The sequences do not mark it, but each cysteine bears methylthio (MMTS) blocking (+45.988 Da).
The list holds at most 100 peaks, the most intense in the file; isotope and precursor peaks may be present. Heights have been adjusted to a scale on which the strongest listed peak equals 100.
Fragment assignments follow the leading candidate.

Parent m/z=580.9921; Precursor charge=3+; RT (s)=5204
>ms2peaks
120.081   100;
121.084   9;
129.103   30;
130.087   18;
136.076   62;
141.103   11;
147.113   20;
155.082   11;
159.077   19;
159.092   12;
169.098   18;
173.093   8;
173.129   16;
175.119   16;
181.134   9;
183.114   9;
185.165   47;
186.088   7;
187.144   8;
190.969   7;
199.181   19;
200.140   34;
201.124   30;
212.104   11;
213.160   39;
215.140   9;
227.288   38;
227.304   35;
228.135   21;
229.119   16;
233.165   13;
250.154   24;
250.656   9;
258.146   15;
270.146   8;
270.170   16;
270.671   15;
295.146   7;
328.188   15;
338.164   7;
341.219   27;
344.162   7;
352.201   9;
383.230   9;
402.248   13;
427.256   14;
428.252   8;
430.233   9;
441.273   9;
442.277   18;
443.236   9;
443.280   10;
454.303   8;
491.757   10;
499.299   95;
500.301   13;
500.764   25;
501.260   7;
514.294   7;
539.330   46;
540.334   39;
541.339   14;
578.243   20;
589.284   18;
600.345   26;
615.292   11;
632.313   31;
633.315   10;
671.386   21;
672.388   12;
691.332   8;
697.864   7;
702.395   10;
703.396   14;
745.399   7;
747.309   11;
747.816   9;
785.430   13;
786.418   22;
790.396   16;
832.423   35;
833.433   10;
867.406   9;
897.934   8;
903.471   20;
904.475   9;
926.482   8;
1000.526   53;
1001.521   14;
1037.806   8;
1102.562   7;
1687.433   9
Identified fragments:
- 175.119: y1 +R
- 632.313: y5
- 745.399: y6 +I
- 832.423: y7 +S
- 903.471: y8 +A
- 1000.526: y9 +P
- 500.764: y9++
- 228.135: b2 +NL
- 341.219: b3 +L
- 454.303: b4 +L
- 615.292: y5-NH3
- 443.236: y8-H2O++
- 491.757: y9-H2O++
- 200.140: a2
- 633.315: y5 isotope
- 833.433: y7 isotope
- 904.475: y8 isotope
- 1001.521: y9 isotope
Putative peptide: NLLLSSIPASINQQSR
Assignment confidence: very high, 99%
Chemical formula: C74H129N23O25; Monoisotopic mass: 1739.9530 Da; Mass error: +0.8 ppm; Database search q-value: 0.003

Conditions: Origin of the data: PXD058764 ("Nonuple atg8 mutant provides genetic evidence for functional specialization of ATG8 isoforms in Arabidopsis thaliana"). Taxon: Arabidopsis thaliana. Recorded for this sample: strain: Col-0; material: seedlings, 7-day-old; extract: streptavidin pull-down of biotinylated proteins, on-bead trypsin digest. Protease used: trypsin. The instrument was Orbitrap Exploris 480, and the fragmentation method was HCD.